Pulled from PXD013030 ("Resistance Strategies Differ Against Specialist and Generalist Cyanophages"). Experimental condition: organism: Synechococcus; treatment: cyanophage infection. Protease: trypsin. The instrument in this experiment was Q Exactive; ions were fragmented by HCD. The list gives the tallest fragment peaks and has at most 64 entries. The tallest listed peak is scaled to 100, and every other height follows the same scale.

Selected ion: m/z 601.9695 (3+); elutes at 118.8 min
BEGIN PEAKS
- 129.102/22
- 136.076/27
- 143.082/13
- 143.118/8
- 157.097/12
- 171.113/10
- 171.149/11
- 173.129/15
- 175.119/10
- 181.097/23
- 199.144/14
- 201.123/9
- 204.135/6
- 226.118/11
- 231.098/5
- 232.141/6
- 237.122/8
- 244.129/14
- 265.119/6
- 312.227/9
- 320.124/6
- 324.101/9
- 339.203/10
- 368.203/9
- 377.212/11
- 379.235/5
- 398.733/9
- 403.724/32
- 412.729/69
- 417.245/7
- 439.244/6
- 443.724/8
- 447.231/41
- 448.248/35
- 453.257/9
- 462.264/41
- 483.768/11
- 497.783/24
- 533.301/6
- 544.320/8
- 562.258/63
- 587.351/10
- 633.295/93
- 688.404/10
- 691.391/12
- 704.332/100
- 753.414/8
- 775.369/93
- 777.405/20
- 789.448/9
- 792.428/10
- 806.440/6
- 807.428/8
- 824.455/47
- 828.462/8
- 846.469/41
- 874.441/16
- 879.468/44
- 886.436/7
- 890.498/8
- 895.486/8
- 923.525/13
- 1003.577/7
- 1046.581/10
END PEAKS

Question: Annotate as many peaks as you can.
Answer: 175.12: y1 +R, 232.14: y2 +G, 447.23: y4 +SQ, 562.26: y5 +D, 633.30: y6 +A, 704.33: y7 +A, 775.37: y8 +A, 874.44: y9 +V

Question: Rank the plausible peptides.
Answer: [Acetyl]-M[Oxidation]KTPLTEAVAAADSQGR
Certainty: very likely, 90%
Also possible: M[Oxidation]K[Acetyl]TPLTEAVAAADSQGR - long shot, 5%
Probable co-eluting peptide: GVSLGTTGIGGVGK (2+, m/z 601.84): 157.10: b2, 204.14: y2, 244.13: b3, 417.25: y5, 587.35: y7, 789.45: y9, 846.47: y10, 1046.58: y12